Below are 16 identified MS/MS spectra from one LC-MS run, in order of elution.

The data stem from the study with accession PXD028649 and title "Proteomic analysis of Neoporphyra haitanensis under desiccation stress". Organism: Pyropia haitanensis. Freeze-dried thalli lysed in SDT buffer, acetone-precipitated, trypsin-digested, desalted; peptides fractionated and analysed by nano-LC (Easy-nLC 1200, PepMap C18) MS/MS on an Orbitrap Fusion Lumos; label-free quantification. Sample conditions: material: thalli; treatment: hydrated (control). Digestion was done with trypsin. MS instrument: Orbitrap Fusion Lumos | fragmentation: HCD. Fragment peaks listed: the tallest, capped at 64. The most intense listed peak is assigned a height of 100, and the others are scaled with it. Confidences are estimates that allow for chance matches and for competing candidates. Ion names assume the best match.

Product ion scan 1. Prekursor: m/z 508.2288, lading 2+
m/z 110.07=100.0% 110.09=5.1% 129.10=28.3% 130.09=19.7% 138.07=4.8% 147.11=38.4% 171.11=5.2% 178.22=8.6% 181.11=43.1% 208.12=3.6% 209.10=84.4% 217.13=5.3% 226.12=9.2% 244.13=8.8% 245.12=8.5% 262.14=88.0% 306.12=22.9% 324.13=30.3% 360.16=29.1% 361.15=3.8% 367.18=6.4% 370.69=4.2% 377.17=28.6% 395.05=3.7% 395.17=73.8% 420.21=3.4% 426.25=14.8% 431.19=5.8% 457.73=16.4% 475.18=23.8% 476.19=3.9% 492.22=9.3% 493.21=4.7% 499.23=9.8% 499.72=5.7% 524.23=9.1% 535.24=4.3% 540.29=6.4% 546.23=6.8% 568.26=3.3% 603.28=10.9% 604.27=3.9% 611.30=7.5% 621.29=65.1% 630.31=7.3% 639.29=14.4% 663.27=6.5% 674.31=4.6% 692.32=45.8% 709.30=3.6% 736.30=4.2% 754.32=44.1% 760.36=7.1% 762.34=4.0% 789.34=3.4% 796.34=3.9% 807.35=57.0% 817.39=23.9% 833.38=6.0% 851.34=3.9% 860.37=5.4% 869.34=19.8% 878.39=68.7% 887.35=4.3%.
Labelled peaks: y1 +K at 147.11, y2 +D at 262.14, y3 +D at 377.17, y4 +F at 524.23, y5 +P at 621.29, y6 +A at 692.32, y7 +D at 807.35, y8 +A at 878.39, b2 +HA at 209.10, b3 +D at 324.13, b4 +A at 395.17, b5 +P at 492.22, b6 +F at 639.29, b7 +D at 754.32, b8 +D at 869.34, y1-H2O at 129.10, y1-NH3 at 130.09, y2-H2O at 244.13, y5-H2O at 603.28, y5-NH3 at 604.27, y6-H2O at 674.31, y7-H2O at 789.34, y8-H2O at 860.37, b3-H2O at 306.12, b7-H2O at 736.30, b8-H2O at 851.34, a2 at 181.11, a6 at 611.30, p-H2O++ at 499.23, int. PFD at 360.16, int. DAPF at 431.19, int. PFDD at 475.18, immonium H at 110.07
Rank 1: HADAPFDDK
Chance of being right: 99%

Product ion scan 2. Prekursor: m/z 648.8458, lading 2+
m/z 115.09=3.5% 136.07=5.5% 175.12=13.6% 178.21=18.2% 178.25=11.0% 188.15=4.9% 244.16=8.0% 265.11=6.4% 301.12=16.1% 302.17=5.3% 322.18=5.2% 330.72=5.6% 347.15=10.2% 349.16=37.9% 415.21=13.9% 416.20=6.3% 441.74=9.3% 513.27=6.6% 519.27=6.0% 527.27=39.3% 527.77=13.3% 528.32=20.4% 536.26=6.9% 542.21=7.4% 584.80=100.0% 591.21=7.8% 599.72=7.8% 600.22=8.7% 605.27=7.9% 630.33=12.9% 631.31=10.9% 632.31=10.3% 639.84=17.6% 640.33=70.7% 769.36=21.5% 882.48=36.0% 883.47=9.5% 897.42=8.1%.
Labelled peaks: y2 +PK at 244.16, y4 +QR at 528.32, y7 +PQE at 882.48, y7++ at 441.74, b3 +[Gln->pyro-Glu]-QFR at 415.21, b6 +PQE at 769.36, b7 +Q at 897.42, b8++ +R at 527.27, p-H2O++ at 639.84, p-NH3++ at 640.33
Rank 1: [Gln->pyro-Glu]-QFRPQEQRPK
Chance of being right: 90%

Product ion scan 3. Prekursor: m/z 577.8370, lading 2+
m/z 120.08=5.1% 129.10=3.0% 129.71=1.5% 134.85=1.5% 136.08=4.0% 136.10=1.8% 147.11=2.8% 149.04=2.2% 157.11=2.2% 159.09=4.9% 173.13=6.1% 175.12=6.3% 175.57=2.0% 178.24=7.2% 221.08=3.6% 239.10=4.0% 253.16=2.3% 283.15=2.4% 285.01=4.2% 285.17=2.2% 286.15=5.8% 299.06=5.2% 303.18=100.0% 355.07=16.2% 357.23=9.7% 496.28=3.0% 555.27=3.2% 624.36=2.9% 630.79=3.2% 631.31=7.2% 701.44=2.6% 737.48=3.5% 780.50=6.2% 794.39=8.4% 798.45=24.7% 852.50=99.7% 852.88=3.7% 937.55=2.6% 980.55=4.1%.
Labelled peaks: y1 +R at 175.12, y2 +Q at 303.18, y7 at 798.45, b3 +SLR at 357.23, b8 at 852.50, b9 +Q at 980.55, y1-H2O at 157.11, y2-H2O at 285.17, y2-NH3 at 286.15, a2 at 173.13, int. PGIID at 496.28
Rank 1: SLRPGIIDQR
Chance of being right: 90%

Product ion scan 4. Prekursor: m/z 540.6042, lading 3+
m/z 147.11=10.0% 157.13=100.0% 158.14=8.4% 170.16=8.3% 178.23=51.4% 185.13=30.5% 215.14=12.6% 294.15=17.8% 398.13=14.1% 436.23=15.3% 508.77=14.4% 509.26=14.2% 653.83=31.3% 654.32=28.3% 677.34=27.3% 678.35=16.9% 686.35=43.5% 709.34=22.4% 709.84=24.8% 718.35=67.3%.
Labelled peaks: y1 +K at 147.11, y2 +M[Oxidation] at 294.15, y4 +AA at 436.23, y6 +EL at 678.35, y12++ at 653.83, y13++ +E at 718.35, b2 +AL at 185.13, y13-CH4SO++ at 686.35, y13-H2O++ at 709.34, y13-NH3++ at 709.84, a2 at 157.13
Rank 1: ALEGNDVDKELAAM[Oxidation]K
Chance of being right: 90%

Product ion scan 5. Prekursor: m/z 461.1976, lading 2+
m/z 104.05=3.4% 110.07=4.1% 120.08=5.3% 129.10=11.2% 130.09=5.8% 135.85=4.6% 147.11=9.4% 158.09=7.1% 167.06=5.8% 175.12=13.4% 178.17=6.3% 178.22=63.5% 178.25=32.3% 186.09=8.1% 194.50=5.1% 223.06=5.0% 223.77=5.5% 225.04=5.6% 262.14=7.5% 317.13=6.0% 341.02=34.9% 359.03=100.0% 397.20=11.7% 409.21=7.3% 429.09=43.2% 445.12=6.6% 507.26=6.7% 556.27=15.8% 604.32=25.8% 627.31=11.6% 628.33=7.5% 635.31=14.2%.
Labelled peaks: y1 +K at 147.11, y2 +D at 262.14, y3 +F at 409.21, y4 +F at 556.27, y5 +A at 627.31, y1-H2O at 129.10, y1-NH3 at 130.09, immonium M at 104.05, immonium F at 120.08
Rank 1: M[Oxidation]M[Oxidation]AFFDK
Chance of being right: 90%

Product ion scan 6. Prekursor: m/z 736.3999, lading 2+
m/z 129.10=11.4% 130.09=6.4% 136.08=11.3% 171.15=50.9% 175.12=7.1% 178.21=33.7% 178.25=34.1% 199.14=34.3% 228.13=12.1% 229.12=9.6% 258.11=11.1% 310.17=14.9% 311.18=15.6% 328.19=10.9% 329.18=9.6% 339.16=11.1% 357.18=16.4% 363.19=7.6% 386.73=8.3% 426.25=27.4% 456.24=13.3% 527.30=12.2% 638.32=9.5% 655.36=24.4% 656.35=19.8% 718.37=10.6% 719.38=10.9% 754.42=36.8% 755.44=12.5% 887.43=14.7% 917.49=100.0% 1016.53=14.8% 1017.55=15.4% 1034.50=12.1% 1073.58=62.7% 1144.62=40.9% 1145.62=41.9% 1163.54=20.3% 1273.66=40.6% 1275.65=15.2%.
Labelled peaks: y1 +R at 175.12, y5 at 527.30, y6 +Q at 655.36, y7 +V at 754.42, y8 +Y at 917.49, y9 +V at 1016.53, y10 +G at 1073.58, y11 +A at 1144.62, y12 +E at 1273.66, b2 +VV at 199.14, b3 +E at 328.19, b5 +AG at 456.24, b7 +VY at 718.37, y6-NH3 at 638.32, b3-H2O at 310.17, a2 at 171.15, int. VQ at 228.13, int. VE at 229.12, int. EAG at 258.11, int. VQT at 329.18, int. VEAG at 357.18, immonium Y at 136.08, y11 M+1 at 1145.62
Rank 1: VVEAGVYVQTPGPR
Chance of being right: 99%

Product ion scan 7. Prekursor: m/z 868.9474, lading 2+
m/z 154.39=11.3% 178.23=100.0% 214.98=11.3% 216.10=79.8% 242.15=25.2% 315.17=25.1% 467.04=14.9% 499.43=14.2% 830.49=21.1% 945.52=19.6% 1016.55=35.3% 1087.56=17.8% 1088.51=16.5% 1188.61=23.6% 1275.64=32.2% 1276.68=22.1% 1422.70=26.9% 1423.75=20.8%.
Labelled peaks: y9 at 945.52, y10 +A at 1016.55, y11 +A at 1087.56, y12 +T at 1188.61, y13 +S at 1275.64, y14 +F at 1422.70, b2 +SQ at 216.10, b3 +V at 315.17
Rank 1: SQVFSTAADGQTQVGIK
Chance of being right: 90%

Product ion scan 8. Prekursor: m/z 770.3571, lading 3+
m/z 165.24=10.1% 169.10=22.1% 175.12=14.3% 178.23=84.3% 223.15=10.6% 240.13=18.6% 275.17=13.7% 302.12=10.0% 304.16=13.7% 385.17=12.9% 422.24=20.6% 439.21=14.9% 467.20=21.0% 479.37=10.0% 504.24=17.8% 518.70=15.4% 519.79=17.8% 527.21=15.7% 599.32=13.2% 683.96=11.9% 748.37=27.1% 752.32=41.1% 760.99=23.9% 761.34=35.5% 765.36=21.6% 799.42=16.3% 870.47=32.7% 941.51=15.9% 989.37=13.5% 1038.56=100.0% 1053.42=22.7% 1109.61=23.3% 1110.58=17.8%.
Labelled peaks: y2 +QK at 275.17, y3 +F at 422.24, y6 +YTL at 799.42, y7 +A at 870.47, y8 +A at 941.51, y9 +P at 1038.56, y9++ at 519.79, y10 +A at 1109.61, b5 at 467.20, b8 +PGM at 752.32, b11 +PM[Oxidation]G at 1053.42, b11++ at 527.21, b11-NH3++ at 518.70, int. AP at 169.10, int. APA at 240.13, int. PM[Oxidation]G at 302.12
Rank 1: ANSGHPGMPM[Oxidation]GM[Oxidation]APAAYTLFQK
Chance of being right: 85%

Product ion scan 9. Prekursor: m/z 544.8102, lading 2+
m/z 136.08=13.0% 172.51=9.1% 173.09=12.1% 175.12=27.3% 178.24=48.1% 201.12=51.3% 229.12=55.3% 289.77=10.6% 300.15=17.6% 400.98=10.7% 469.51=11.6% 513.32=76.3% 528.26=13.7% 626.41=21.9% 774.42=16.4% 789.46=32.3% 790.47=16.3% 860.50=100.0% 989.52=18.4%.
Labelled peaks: y1 +R at 175.12, y4 +PQL at 513.32, y5 +L at 626.41, y6 +Y at 789.46, y7 +A at 860.50, y8 +E at 989.52, b2 +VE at 229.12, b3 +A at 300.15, a2 at 201.12, immonium Y at 136.08
Rank 1: VEAYLPQLR
Chance of being right: 99%

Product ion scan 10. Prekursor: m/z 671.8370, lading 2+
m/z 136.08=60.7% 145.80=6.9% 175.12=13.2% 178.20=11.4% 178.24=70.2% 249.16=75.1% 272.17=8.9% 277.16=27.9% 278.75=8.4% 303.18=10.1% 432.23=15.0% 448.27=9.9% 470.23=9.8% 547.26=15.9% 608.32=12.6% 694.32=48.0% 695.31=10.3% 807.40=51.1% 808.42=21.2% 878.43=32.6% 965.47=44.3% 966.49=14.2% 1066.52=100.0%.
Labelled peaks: y1 +R at 175.12, y2 +Q at 303.18, y3 +E at 432.23, y4 +D at 547.26, y5 +F at 694.32, y6 +L at 807.40, y7 +A at 878.43, y8 +S at 965.47, y9 +T at 1066.52, b2 +YL at 277.16, a2 at 249.16, immonium Y at 136.08
Rank 1: YLTSALFDEQR
Chance of being right: 99%

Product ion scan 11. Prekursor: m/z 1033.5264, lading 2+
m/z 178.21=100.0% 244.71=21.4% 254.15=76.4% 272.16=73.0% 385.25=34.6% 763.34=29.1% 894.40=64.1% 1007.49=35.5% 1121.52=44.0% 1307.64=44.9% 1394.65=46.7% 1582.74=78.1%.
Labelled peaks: y7 at 894.40, y8 +L at 1007.49, y9 +N at 1121.52, y11 +SV at 1307.64, y12 +S at 1394.65, y14 +ST at 1582.74, b3 +GIT at 272.16, b4 +L at 385.25, y6-NH3 at 763.34, b3-H2O at 254.15
Rank 1: GITLVSTSSVNLNNQEFDK
Chance of being right: 90%

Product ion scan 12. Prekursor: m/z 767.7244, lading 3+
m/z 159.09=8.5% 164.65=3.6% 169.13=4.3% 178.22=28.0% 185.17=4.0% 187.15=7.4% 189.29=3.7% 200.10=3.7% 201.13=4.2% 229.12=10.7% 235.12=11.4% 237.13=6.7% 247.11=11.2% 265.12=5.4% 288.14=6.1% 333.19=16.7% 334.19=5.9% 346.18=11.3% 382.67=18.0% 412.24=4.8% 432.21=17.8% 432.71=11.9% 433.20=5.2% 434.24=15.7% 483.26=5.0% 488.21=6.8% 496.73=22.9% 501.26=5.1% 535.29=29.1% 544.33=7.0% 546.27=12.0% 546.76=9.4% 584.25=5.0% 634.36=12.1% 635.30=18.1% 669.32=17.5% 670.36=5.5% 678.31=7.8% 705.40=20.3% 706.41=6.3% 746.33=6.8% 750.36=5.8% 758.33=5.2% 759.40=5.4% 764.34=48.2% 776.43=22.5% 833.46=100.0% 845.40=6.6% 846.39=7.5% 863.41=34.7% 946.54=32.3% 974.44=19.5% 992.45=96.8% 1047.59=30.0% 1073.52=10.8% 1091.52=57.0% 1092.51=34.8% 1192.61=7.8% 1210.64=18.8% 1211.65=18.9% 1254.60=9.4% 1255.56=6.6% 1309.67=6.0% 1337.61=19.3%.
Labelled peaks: y2 +WK at 333.19, y3 +T at 434.24, y4 +T at 535.29, y5 +V at 634.36, y6 +A at 705.40, y7 +A at 776.43, y8 +G at 833.46, y9 +L at 946.54, y10 +T at 1047.59, b2 +HP at 235.12, b7 at 764.34, b7++ at 382.67, b8 +V at 863.41, b8++ at 432.21, b9 +E at 992.45, b9++ at 496.73, b10 +V at 1091.52, b11 +Y at 1254.60, b12++ +T at 678.31, b3-H2O at 288.14, b7-H2O at 746.33, b8-H2O at 845.40, b9-H2O at 974.44, b9-NH3++ at 488.21, b12-H2O at 1337.61, b12-H2O++ at 669.32, int. GAA at 200.10, int. VT at 201.13, int. EV at 229.12, int. YT-CO at 237.13, int. YT-H2O at 247.11, int. YT at 265.12, immonium W at 159.09
Rank 1: HPASNQEVEVYTLGAAVTTWK
Chance of being right: 99%

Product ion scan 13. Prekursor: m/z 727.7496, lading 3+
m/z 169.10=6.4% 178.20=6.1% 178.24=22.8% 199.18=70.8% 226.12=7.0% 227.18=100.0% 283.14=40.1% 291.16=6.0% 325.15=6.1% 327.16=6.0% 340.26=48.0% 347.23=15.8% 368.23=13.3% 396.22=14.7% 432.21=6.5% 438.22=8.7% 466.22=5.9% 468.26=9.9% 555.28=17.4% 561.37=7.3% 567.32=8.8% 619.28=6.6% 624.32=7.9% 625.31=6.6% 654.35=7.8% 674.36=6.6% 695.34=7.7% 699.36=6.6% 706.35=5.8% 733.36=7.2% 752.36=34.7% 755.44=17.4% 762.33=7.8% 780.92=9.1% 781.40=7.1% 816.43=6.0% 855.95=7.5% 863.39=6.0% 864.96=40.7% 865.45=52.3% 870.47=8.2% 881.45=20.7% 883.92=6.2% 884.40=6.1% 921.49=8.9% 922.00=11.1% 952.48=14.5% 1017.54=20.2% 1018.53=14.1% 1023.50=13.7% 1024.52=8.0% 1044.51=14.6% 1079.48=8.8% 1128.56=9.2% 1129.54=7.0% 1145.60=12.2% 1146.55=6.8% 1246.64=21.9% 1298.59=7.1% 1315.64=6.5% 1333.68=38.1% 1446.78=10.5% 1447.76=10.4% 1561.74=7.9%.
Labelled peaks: y3 +TVK at 347.23, y5 +TI at 561.37, y7 +GH at 755.44, y8 +D at 870.47, y9 +F at 1017.54, y10 +Q at 1145.60, y11 +T at 1246.64, y12 +S at 1333.68, y13 +L at 1446.78, y14++ +N at 780.92, y15++ +A at 816.43, y16++ +P at 864.96, y17++ +L at 921.49, b2 +II at 227.18, b3 +L at 340.26, y10-NH3 at 1128.56, y12-H2O at 1315.64, y16-H2O++ at 855.95, a2 at 199.18, int. PAN at 283.14, y16++ M+1 at 865.45
Rank 1: IILLPANLSTQFDGHTITVK
Chance of being right: 99%

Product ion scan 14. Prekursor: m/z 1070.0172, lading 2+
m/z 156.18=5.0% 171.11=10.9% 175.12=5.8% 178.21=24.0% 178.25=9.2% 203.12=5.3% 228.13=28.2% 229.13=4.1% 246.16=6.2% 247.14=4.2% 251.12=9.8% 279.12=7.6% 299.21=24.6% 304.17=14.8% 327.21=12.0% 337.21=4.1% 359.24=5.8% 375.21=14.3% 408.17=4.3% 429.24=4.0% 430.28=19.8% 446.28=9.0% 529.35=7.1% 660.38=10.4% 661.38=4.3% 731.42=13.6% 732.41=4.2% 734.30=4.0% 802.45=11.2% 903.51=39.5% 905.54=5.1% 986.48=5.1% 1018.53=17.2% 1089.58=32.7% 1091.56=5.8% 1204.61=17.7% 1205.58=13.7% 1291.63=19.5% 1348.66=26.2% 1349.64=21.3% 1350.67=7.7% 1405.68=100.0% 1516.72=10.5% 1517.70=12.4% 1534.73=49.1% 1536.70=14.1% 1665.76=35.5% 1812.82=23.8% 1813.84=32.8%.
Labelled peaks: y1 +R at 175.12, y2 +A at 246.16, y3 +L at 359.24, y4 +A at 430.28, y5 +V at 529.35, y6 +M at 660.38, y7 +A at 731.42, y8 +A at 802.45, y9 +T at 903.51, y10 +D at 1018.53, y11 +A at 1089.58, y12 +D at 1204.61, y13 +S at 1291.63, y14 +G at 1348.66, y15 +G at 1405.68, y16 +E at 1534.73, y17 +M at 1665.76, y18 +F at 1812.82, b2 +AV at 171.11, b3 +G at 228.13, b4 +V at 327.21, y2-NH3 at 229.13, y16-H2O at 1516.72, y16-NH3 at 1517.70, a4 at 299.21, int. VF at 247.14, int. FM-CO at 251.12, int. FM at 279.12, int. GVF at 304.17
Rank 1: AVGVFMEGGSDADTAAMVALAR
Chance of being right: 99%

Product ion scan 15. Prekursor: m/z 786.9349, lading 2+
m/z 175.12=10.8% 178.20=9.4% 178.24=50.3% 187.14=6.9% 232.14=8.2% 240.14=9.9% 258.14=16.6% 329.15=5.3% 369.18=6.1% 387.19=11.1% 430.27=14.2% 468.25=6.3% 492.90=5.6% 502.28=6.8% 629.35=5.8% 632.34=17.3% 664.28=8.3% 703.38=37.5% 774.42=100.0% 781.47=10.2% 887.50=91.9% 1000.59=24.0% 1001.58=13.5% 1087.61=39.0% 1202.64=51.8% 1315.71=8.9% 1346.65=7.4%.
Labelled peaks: y1 +R at 175.12, y4 +ALA at 430.27, y6 +SD at 632.34, y7 +A at 703.38, y8 +A at 774.42, y9 +I at 887.50, y10 +L at 1000.59, y11 +S at 1087.61, y12 +D at 1202.64, y13 +L at 1315.71, b3 +VGT at 258.14, b3-H2O at 240.14, b5-H2O at 468.25, int. GTLD at 387.19
Rank 1: VGTLDSLIAASDALAR
Chance of being right: 99%

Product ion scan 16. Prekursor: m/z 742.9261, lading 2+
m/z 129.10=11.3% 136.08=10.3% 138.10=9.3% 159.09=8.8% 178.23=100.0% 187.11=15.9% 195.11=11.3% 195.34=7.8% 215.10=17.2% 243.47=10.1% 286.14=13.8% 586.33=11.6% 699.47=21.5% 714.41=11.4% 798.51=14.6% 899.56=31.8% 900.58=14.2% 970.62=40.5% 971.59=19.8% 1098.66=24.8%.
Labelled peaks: y7 at 798.51, y8 +T at 899.56, y9 +A at 970.62, y10 +Q at 1098.66, b2 +DV at 215.10, b3 +A at 286.14, a2 at 187.11
Rank 1: DVATQATVLNALLR
Chance of being right: 90%